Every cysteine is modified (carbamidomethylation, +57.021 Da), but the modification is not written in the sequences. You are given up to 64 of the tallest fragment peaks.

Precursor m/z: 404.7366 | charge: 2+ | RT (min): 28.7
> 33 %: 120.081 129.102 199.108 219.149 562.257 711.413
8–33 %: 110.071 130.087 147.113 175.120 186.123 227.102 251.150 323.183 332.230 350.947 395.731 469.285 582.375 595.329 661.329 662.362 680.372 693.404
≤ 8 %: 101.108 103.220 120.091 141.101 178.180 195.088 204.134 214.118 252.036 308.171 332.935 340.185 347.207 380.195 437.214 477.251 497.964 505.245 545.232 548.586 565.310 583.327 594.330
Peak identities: 101.108 = immonium K, 110.071 = immonium H, 129.102 = y1-H2O, 130.087 = y1-NH3, 147.113 = y1, 199.108 = a2, 227.102 = b2, 308.171 = int LHG, 323.183 = int HGK, 332.230 = y3, 340.185 = b3, 347.207 = y6-H2O^2, 380.195 = int ELH, 395.731 = prec-H2O^2, 437.214 = int ELHG, 469.285 = y4, 477.251 = b4, 582.375 = y5, 662.362 = b6, 693.404 = y6-H2O, 711.413 = y6
ID: PELHGKK, very strong
PTMs: none | Monoisotopic mass: 807.4603 Da | Precursor error: -2.0 ppm | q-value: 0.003 | Taxon: Saccharomyces cerevisiae | Observed mass: 807.459 Da | Residues whose order the peaks leave open: G5-K6

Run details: The sample under study is from Saccharomyces cerevisiae. Sample details: material: mitochondria. Enzyme: trypsin. The data come from Orbitrap Exploris 480.